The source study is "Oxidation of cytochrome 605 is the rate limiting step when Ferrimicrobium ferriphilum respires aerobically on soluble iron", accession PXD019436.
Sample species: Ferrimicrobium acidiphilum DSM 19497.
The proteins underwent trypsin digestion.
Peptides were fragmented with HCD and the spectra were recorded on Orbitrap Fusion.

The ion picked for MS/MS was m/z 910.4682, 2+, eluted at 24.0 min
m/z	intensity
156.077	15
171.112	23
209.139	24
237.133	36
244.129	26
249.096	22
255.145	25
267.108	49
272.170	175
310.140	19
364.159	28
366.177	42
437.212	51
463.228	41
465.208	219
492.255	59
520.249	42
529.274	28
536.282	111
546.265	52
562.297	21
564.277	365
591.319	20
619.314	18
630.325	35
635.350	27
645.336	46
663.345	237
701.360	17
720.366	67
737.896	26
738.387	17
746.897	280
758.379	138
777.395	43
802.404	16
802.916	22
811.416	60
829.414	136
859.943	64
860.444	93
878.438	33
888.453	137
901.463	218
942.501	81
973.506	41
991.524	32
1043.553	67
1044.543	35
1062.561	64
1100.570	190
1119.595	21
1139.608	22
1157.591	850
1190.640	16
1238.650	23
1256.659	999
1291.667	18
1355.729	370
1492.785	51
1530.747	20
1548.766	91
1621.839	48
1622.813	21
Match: TPEHVVGGTLAGATGAEPR
Reliability: 99%
Modifications: none; Formula: C77H126N24O27; Calculated monoisotopic mass: 1818.9224 Da; Explained intensity: 94%; Organism: Ferrimicrobium acidiphilum; Observed mass: 1818.922 Da
Ion assignments: y2 (272.170), y5 (529.274), y6 (630.325), y7 (701.360), y8 (758.379), y9 (829.414), y10 (942.501), y11 (1043.553), y12 (1100.570), y13 (1157.591), y14 (1256.659), y15 (1355.729), y16 (1492.785), y16++ (746.897), y17 (1621.839), y17++ (811.416), y18++ (859.943), b4 (465.208), b5 (564.277), b6 (663.345), b7 (720.366), b8 (777.395), b9 (878.438), b10 (991.524), b11 (1062.561), b12 (1119.595), b14 (1291.667), b17 (1548.766), y2-NH3 (255.145), y14-H2O (1238.650), y16-H2O++ (737.896), y16-NH3++ (738.387), y17-H2O++ (802.404), y17-NH3++ (802.916), b3-H2O (310.140), b5-H2O (546.265), b6-H2O (645.336), b10-H2O (973.506), b11-H2O (1044.543), b17-H2O (1530.747), a2 (171.112), a4 (437.212), a5 (536.282), a6 (635.350), parent-H2O++ (901.463), int HV-CO (209.139), int HV (237.133), int EH-H2O (249.096), int EH (267.108), int PEH (364.159), int EHV (366.177), int PEHV (463.228), int PEHVV (562.297), y18++ 13C (860.444)